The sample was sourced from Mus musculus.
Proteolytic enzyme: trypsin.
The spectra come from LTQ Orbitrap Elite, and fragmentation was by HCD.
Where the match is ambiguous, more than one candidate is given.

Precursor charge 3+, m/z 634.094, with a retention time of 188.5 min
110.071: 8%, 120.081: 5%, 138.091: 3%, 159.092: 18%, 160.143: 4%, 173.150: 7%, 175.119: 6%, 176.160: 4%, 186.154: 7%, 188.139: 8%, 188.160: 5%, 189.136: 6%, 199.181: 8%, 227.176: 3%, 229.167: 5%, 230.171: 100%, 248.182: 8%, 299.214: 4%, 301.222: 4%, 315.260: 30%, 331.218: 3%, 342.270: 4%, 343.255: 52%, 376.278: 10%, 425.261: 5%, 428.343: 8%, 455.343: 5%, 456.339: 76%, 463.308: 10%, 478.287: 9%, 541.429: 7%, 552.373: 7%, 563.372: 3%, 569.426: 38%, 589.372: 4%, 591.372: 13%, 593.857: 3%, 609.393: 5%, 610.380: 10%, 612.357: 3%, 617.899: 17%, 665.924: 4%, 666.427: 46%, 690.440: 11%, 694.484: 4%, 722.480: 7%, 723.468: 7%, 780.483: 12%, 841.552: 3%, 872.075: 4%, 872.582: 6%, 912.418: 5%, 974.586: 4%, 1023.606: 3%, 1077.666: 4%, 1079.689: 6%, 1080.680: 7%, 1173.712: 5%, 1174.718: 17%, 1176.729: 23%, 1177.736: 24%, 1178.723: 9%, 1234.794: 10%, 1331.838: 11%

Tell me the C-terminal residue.
K = lysine.

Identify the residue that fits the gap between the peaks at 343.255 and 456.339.
Gap of 113.084 observed, consistent with residue mass 113.084 for leucine or isoleucine (L/I).

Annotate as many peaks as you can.
120.081	imm. F
199.181	int LI-CO
227.176	int LI
230.171	whole tag
315.260	a1
343.255	b1
376.278	y1
428.343	a2
456.339	b2
463.308	y2
541.429	a3
552.373	int PPK(+229.16)
569.426	b3
609.393	y7-NH3^2+
610.380	y3
617.899	y7^2+
666.427	y8^2+
722.480	int PPK(+229.16)GL
723.468	y4
780.483	y5
1234.794	y7
1331.838	y8

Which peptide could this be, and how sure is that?
(+229.16)-ILIPPK(+229.16)GLFSK(+229.16), 0.99

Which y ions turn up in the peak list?
y1, y2, y3, y4, y5, y7 and y8.

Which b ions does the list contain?
b1, b2 and b3.